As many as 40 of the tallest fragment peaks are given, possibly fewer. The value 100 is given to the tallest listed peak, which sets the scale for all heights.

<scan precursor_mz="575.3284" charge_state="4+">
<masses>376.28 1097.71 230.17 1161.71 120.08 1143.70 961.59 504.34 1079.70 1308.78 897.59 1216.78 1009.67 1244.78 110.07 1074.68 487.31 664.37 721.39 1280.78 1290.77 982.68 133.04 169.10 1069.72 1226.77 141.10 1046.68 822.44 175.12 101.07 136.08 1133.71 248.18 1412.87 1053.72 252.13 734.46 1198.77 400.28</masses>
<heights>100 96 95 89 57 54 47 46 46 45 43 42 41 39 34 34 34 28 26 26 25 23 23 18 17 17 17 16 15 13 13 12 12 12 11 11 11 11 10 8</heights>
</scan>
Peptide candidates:
* [TMT6plex]-M[Oxidation]K[TMT6plex]LNISFPATGC[Carbamidomethyl]QK[TMT6plex] | 0.99
Mods: a TMT 6/10/11-plex tag on the N-terminus, oxidation on M1, a TMT 6/10/11-plex tag on K2, carbamidomethylation on C12 and a TMT 6/10/11-plex tag on K14
Monoisotopic mass: 2297.2844 Da
Explained intensity: 77%
Cleavages seen: 10 of 13
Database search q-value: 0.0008
Residues whose order the peaks leave open: M1-K2, L3-N4, P8-A9
Labelled peaks:
101.07 → imm Q
120.08 → imm F
133.04 → imm C(cam)
141.10 → PA-28 internal
169.10 → PA internal
230.17 → whole tag
376.28 → y1
487.31 → y2-17
504.34 → y2
664.37 → y3
721.39 → y4
734.46 → b2
822.44 → y5
897.59 → b4-64
961.59 → b4
1046.68 → a5
1074.68 → b5
1097.71 → b6-64
1133.71 → a6
1143.70 → b6-18
1161.71 → b6
1244.78 → b7-64
1280.78 → a7
1290.77 → b7-18
1308.78 → b7
1412.87 → b9-64

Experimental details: The sample was prepared from Homo sapiens. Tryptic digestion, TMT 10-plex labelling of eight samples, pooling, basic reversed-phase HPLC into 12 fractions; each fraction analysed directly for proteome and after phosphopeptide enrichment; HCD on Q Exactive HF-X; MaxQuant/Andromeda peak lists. Conditions of this sample: strain: iPSC line with NKX2-1 GFP and SFTPC tdTomato reporters; material: iPSC-derived alveolar epithelial type 2 cells; genotype: doxycycline-inducible KRAS G12D in AAVS1; extract: whole proteome; tmt mix: doxycycline vs vehicle. Protein digestion was performed with trypsin. Acquired on Q Exactive HF-X. The peak lists were processed by MaxQuant, which moves fragments of known charge to their 1+ m/z.